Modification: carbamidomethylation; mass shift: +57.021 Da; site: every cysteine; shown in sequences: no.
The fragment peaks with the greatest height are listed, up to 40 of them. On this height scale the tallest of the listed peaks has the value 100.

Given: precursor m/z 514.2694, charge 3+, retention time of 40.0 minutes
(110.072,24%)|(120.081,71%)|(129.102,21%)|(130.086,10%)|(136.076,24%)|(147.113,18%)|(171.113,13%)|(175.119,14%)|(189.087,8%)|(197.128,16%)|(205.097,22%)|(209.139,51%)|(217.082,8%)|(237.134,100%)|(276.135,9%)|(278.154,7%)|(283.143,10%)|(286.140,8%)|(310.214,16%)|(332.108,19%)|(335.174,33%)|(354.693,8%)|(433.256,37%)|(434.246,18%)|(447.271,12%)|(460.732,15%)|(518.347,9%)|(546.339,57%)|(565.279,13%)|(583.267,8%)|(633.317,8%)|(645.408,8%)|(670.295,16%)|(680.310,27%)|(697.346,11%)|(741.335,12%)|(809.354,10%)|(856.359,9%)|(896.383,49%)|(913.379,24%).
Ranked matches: {"HVPVLVSEDMVGMK": "very high"}
Formula: C67H113N17O20S2
Mass error: +4.8 ppm
Bonds covered: 11 of 13
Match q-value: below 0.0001
Protein match: Small ribosomal subunit protein uS19 (rpsS, B8H4D8)
Location: 57-70
Residues the ladder does not order: H1-V2, P3-V4
Fragment assignments: y1 (147.11), y2 (278.15), y3 (335.17), y4 (434.25), y5 (565.28), y5(2+) (283.14), y6 (680.31), y7 (809.35), y8 (896.38), b2 (237.13), b4 (433.26), b5 (546.34), b6 (645.41), y1-H2O (129.10), y1-NH3 (130.09), a2 (209.14), a5 (518.35), int(SE-CO) (189.09), int(VP) (197.13), int(SE) (217.08), int(PVL) (310.21), int(SED) (332.11), immonium H (110.07)

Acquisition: The sample originates from Caulobacter vibrioides. Recorded for this sample: strain: NA1000 derivative; material: cells; extract: anti-FLAG co-immunoprecipitation after formaldehyde crosslinking. The enzyme used for digestion was trypsin. The measurements used Q Exactive Plus as the mass spectrometer and HCD for fragmentation.